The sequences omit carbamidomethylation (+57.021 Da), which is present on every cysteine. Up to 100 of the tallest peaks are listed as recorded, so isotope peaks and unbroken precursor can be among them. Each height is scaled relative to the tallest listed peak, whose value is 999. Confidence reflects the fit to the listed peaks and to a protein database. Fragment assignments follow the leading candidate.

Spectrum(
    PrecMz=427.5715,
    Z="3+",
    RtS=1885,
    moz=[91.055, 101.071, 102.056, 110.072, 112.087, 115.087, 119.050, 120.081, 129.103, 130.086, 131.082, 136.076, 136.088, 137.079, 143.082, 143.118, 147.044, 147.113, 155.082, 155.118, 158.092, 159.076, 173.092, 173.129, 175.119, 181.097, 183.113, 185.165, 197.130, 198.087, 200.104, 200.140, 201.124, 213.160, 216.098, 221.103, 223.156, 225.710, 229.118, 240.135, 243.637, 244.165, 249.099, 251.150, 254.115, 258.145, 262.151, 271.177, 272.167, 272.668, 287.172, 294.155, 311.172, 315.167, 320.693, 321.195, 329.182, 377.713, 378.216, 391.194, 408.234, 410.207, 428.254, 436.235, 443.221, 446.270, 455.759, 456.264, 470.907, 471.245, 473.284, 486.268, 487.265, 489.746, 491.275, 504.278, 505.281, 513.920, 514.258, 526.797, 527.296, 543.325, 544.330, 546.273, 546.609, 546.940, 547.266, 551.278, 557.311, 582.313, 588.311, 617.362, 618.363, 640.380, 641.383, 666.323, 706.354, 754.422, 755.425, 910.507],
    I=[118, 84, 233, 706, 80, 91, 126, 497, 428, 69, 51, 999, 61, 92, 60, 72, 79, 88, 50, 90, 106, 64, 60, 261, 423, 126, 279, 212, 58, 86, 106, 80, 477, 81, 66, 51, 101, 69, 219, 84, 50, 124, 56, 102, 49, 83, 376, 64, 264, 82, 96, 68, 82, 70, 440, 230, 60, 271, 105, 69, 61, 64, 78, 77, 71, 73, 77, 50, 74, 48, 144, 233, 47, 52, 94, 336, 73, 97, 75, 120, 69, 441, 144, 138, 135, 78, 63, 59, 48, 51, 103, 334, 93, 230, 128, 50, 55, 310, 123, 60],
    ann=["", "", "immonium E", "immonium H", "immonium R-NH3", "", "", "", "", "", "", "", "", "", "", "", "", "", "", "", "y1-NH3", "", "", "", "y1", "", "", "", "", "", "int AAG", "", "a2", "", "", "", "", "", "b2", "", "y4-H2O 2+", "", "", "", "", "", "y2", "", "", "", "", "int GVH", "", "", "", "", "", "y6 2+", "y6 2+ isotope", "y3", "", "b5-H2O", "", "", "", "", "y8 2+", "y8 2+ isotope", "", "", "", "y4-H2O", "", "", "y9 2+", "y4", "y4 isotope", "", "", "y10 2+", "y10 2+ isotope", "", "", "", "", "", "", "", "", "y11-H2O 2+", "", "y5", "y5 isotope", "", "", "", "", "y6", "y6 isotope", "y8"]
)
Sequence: VEAAGVHIIESR, 99%
Mods: none | Chemical formula: C55H93N17O18 | Mass error: +3.3 ppm | Intensity explained: 37% | Backbone bonds with an ion: 9 of 11 | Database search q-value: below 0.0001 | Protein: SPFH domain-containing protein (OGH68_23605, A0ABY6II18) | Location: 223-234 | Observed mass: 1279.693 Da | Order taken from the database: V1-E2, G5-V6

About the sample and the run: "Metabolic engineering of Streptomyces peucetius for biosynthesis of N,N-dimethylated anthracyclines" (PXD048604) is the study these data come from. Species sampled: Streptomyces peucetius subsp. caesius. Proteins were cut into peptides with trypsin. The instrument in this experiment was Q Exactive HF; ions were fragmented by HCD.